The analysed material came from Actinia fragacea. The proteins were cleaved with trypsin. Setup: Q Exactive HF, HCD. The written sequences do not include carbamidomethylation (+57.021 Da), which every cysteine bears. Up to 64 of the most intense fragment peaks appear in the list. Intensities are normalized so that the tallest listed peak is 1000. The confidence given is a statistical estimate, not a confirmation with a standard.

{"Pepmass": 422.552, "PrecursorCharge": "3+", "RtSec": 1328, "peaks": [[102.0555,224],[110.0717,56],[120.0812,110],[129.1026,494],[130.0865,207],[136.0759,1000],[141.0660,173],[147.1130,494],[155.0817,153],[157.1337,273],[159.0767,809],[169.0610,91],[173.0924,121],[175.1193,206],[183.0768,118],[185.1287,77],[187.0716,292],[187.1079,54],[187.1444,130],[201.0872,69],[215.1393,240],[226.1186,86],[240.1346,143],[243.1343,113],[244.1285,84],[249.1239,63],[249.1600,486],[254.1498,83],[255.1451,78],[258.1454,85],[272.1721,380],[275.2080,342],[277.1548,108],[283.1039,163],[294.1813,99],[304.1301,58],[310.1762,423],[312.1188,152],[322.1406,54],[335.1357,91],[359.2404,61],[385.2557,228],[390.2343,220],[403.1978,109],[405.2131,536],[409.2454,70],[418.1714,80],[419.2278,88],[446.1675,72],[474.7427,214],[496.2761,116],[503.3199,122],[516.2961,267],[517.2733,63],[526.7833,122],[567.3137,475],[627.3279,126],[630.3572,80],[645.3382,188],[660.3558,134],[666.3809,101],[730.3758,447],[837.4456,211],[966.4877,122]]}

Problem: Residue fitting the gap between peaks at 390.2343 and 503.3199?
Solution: The match is leucine or isoleucine (L/I): gap 113.0856, residue mass 113.0841.

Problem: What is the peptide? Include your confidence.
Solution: DAIEGNYIDKK
Certainty: secure, 99%
Next best: none close

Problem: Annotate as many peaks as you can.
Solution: 102.0555 imm(E), 129.1026 y1-18, 130.0865 y1-17, 136.0759 imm(Y), 147.1130 y1, 159.0767 a2, 169.0610 b2-18, 187.0716 b2, 187.1079 y3-17^2, 275.2080 y2, 335.1357 int GNY, 390.2343 y3, 419.2278 y7^2, 474.7427 y8-18^2, 503.3199 y4, 666.3809 y5, 837.4456 y7, 966.4877 y8

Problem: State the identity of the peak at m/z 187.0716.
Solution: Peak at m/z 187.0716, assigned b2: the first 2 residues (DA), charge 1+.

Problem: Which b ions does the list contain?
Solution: b2.

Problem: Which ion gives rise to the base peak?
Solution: The peak at m/z 136.0759 is assigned to imm(Y), which represents the immonium ion of tyrosine.

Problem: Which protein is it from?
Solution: Small ribosomal subunit protein uS17 (LOC116298382, A0A6P8ICF9, Actinia tenebrosa), residues 48 to 58.